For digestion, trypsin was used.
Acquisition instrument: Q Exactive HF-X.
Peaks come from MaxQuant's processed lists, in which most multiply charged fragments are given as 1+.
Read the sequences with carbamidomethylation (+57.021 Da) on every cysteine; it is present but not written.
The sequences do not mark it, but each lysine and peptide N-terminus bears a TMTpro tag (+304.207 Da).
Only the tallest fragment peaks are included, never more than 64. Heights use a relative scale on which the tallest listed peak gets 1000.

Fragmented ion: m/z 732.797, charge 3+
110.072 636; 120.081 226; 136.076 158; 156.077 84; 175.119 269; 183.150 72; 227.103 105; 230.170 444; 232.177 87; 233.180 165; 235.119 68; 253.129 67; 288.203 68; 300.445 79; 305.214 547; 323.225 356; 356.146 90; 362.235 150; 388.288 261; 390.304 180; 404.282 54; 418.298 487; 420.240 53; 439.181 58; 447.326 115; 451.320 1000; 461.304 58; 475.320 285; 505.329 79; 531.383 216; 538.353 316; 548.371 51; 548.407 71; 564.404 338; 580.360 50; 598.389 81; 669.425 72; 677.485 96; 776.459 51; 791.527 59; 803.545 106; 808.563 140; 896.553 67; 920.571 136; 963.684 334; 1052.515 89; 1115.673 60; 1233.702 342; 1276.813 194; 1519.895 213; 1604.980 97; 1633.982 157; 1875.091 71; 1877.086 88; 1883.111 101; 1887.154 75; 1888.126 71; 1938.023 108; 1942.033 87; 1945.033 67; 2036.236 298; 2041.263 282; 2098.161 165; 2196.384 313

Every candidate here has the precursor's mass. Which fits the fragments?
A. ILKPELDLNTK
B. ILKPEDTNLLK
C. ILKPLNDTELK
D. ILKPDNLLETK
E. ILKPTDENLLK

ILKPTDENLLK, choice E.

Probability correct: 0.99
Fragment matches:
451.320 → y1 +K
564.404 → y2 +L
677.485 → y3 +L
791.527 → y4 +N
920.571 → y5 +E
1233.702 → y8 +PTD
418.298 → b1 +I
531.383 → b2 +L
963.684 → b3 +K
1276.813 → b6 +PTD
1519.895 → b8 +EN
390.304 → a1
2196.384 → parent
305.214 → whole tag